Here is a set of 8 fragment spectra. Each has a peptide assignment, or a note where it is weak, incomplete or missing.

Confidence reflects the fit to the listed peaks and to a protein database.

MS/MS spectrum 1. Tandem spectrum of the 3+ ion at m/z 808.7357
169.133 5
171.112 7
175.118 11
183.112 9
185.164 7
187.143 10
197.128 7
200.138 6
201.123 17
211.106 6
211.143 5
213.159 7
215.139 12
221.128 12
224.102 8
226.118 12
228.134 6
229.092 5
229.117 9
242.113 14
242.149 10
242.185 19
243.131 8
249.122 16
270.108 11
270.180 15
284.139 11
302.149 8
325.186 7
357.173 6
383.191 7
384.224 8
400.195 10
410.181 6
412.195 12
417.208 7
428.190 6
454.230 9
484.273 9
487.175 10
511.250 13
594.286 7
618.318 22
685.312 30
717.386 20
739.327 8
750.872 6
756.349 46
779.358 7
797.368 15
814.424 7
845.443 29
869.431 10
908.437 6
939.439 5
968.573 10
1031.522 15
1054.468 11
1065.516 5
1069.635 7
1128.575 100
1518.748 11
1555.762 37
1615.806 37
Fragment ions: y(1) at 175.118, y(5) at 618.318, y(6) at 717.386, y(7) at 845.443, y(8) at 1031.522, y(9) at 1128.575, y(13) at 1555.762, b(1) at 171.112, b(2) at 270.180, b(3) at 384.224, b(6) at 685.312, b(7) at 756.349, b(8) at 869.431, y(3)-H2O at 400.195, b(7)-NH3 at 739.327, a(2) at 242.185, internal-SL-H2O at 183.112, internal-QV-CO at 200.138, internal-SL at 201.123, internal-IP at 211.143, internal-PGS-H2O at 224.102, internal-QV at 228.134, internal-PGS at 242.113, internal-LQ at 242.149, internal-WP at 284.139, internal-LQD at 357.173, internal-PWQ at 412.195, internal-PGSW at 428.190
Putative peptide: [+57.0215]-IVNGEDAIPGSWPWQVSLQDR
ID confidence: 0.90
Chemical formula: C108H162N30O34 | Protein's organism: Mus musculus

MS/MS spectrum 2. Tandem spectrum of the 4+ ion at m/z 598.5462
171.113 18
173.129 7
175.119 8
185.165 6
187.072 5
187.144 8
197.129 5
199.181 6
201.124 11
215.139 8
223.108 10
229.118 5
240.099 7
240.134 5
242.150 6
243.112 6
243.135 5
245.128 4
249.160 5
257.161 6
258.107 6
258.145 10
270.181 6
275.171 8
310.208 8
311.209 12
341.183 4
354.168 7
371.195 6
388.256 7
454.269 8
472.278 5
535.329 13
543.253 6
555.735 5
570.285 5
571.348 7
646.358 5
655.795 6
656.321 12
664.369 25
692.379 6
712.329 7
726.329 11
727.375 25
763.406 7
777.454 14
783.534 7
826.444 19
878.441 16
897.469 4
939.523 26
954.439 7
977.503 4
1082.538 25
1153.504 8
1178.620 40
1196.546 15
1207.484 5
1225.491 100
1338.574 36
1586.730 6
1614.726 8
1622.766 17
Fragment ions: y(2) at 275.171, y(3) at 388.256, y(4) at 535.329, y(5) at 664.369, y(6) at 777.454, y(13) at 1622.766, b(2) at 171.113, b(3) at 270.181, b(7) at 656.321, b(12) at 1225.491, b(13) at 1338.574, b(15) at 1614.726, y(2)-H2O at 257.161, y(2)-NH3 at 258.145, y(5)-H2O at 646.358, b(12)-H2O at 1207.484, a(15) at 1586.730
Putative peptide: AVVGEEALTSDDLLYLEFLQK and a calcium ion in place of two protons (+37.947 Da), position not fixed by the fragments
ID confidence: 0.90
Protein's organism: Mus musculus

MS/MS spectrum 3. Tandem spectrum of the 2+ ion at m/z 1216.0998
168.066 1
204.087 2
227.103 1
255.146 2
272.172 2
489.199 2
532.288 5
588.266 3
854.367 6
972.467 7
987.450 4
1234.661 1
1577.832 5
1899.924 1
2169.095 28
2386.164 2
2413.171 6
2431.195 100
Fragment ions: y(2) at 272.172, y(4) at 532.288, y(10) at 1234.661, y(13) at 1577.832, y(19) at 2169.095, b(8) at 854.367, b(17) at 1899.924, y(2)-NH3 at 255.146, p at 2431.195
Putative peptide: FDGALNVDLTEFQTNLVPYPR with a sodium ion in place of a proton (+21.982 Da); the site is not settled
ID confidence: 0.40

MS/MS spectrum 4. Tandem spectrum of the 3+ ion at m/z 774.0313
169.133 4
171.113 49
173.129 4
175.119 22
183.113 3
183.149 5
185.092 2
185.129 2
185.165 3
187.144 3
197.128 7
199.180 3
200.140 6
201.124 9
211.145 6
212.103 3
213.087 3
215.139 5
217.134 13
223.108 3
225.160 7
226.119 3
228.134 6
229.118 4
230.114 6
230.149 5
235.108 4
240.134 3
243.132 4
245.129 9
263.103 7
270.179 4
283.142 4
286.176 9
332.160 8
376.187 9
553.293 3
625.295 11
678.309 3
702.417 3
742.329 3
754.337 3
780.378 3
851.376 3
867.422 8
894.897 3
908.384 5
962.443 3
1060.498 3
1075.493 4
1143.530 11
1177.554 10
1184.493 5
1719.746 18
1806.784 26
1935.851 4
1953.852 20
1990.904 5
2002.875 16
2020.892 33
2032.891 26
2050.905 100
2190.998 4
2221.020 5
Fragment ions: y(1) at 175.119, y(5) at 625.295, y(6) at 754.337, y(7) at 867.422, y(9) at 1143.530, y(15) at 1719.746, y(16) at 1806.784, y(17) at 1953.852, y(18) at 2050.905, y(19)++ at 1075.493, y(20) at 2221.020, b(2) at 171.113, b(3) at 270.179, b(12) at 1177.554, y(15)-H2O++ at 851.376, y(16)-H2O++ at 894.897, y(17)-H2O at 1935.851, y(18)-H2O at 2032.891, internal-VP-CO at 169.133, internal-SP at 185.092, internal-VP at 197.128, internal-EL-CO at 215.139, internal-PF-CO at 217.134, internal-AVG at 228.134, internal-FS at 235.108, internal-EL at 243.132, internal-PF at 245.129, internal-PFS at 332.160
Putative peptide: VAVPFSPAVGVDFELESFSER and a calcium ion in place of two protons (+37.947 Da), position not fixed by the fragments
ID confidence: 0.90
Protein's organism: Mus musculus

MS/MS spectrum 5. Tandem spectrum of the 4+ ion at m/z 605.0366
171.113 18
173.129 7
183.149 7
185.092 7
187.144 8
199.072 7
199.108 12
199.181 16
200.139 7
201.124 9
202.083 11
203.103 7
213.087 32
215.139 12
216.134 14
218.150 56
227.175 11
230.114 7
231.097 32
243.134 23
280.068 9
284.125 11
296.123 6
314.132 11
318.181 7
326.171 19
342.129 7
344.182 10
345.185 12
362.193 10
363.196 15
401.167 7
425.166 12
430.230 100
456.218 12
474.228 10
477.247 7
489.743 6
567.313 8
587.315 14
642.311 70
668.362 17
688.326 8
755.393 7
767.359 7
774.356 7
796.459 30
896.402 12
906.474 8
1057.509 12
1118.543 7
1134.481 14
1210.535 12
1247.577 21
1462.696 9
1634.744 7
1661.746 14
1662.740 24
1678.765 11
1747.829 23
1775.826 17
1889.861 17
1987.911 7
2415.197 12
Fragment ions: y(2) at 218.150, y(4) at 430.230, y(6) at 642.311, y(7) at 755.393, y(10) at 1118.543, b(2) at 199.108, b(3) at 314.132, b(4) at 401.167, b(14) at 1662.740, b(15) at 1775.826, b(17) at 1987.911, y(2)-H2O at 200.139, y(2)-NH3 at 201.124, b(3)-H2O at 296.123, a(2) at 171.113, a(14) at 1634.744, a(15) at 1747.829, internal-PDA at 284.125, internal-IPD at 326.171, internal-PED at 342.129, internal-PDPD at 425.166, internal-PEHI at 477.247
Putative peptide: PTDSKPEDWDKPEHIPDPDAK
ID confidence: 0.90
Chemical formula: C106H157N27O38 | Protein's organism: Mus musculus

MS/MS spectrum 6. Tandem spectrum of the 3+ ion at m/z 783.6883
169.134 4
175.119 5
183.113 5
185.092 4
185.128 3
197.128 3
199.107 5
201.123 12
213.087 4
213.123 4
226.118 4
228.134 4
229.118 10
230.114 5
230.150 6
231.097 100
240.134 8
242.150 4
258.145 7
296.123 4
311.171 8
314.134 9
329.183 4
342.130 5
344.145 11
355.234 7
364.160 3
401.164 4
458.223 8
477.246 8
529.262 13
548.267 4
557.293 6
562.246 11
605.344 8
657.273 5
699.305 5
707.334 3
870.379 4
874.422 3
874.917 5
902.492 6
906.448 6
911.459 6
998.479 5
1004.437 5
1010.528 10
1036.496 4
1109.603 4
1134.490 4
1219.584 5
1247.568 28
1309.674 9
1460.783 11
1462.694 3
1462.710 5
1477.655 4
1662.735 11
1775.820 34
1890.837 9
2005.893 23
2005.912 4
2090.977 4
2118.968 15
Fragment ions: y(2) at 231.097, y(6) at 707.334, y(12) at 1477.655, y(17) at 2005.912, b(2) at 229.118, b(3) at 344.145, b(6) at 657.273, b(17) at 2005.893, b(18) at 2118.968, y(2)-H2O at 213.087, y(16)-H2O at 1890.837, a(2) at 201.123, a(18) at 2090.977, internal-DPT-H2O at 296.123, internal-DPT at 314.134, internal-PED at 342.130, internal-PEH at 364.160, internal-PTDS at 401.164, internal-PEHI at 477.246, internal-PTDSK at 529.262
Putative peptide: IDDPTDSKPEDWDKPEHIPD
ID confidence: 0.90
Chemical formula: C102H149N25O39 | Protein's organism: Mus musculus

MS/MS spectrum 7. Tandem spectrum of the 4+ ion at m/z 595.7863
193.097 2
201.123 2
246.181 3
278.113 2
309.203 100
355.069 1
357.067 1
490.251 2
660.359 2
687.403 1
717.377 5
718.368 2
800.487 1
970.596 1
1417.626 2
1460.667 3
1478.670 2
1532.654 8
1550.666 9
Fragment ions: y(2) at 246.181, y(4) at 490.251, y(6) at 660.359, y(7) at 717.377, b(13) at 1550.666, b(12)-H2O at 1417.626, b(13)-H2O at 1532.654
Putative peptide: ETVVEVPQVTWEDIGGLEDVK, carrying a calcium ion in place of two protons (+37.947 Da) at an undetermined site
ID confidence: 0.40

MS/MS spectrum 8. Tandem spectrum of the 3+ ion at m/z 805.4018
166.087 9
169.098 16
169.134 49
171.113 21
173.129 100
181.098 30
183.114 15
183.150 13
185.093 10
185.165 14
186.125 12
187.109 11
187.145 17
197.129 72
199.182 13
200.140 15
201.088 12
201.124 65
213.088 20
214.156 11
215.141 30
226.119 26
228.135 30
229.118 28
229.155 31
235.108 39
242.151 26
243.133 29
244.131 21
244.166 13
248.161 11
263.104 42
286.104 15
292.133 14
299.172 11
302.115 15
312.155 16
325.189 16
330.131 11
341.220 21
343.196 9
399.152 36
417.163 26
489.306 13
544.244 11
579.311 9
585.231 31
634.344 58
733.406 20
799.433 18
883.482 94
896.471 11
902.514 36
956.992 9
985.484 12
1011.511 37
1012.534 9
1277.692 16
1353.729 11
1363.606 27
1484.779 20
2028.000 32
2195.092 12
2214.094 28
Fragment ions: y(4)++ at 244.131, y(7) at 883.482, y(11) at 1353.729, y(12) at 1484.779, y(13)++ at 799.433, y(15)++ at 956.992, y(16) at 2028.000, y(17) at 2214.094, b(2) at 201.124, y(2)-H2O at 185.093, b(2)-H2O at 183.114, b(17)-NH3 at 2195.092, a(2) at 173.129, internal-DWEL at 544.244
Putative peptide: TVWDWELMNDIKPIWQRPS
ID confidence: 0.90
Chemical formula: C112H164N28O30S | Protein's organism: Mus musculus

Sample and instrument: organism=Mus musculus. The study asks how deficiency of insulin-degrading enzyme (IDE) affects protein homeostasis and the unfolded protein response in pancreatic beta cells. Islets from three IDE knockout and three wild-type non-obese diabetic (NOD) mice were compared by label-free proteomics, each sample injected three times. The sample was digested using trypsin. Instrument used: timsTOF. Where isotope peaks gave a fragment's charge, it was converted to its singly charged m/z.